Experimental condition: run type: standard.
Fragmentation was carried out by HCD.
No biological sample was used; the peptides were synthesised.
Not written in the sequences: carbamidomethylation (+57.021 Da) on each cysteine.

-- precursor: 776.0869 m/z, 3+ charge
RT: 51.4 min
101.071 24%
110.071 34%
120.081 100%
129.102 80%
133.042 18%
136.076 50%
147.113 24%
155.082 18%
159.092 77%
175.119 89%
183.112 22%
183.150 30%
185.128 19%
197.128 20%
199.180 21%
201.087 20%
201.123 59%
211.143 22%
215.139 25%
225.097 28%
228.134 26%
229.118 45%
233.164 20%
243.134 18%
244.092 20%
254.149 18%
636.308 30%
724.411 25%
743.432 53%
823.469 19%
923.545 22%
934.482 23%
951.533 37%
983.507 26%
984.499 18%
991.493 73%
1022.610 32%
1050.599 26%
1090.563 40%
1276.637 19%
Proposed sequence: ARGPQTLVQVWVGGQLFQADR (confidence 0.90)
PTMs: none
Molecular formula: C104H164N32O29
Error: +2.0 ppm
Intensity explained: 53%
Backbone bonds with an ion: 9 of 20
Neutral mass: 2325.239 Da
Marked peaks:
101.071 → immonium Q
120.081 → immonium F
155.082 → internal-GP
159.092 → immonium W
175.119 → y1
197.128 → internal-TL-H2O
215.139 → internal-TL
228.134 → internal-VQ
636.308 → y5
724.411 → b7
823.469 → b8
923.545 → a9
934.482 → y8
951.533 → b9
991.493 → y9
1022.610 → a10
1050.599 → b10
1090.563 → y10
1276.637 → y11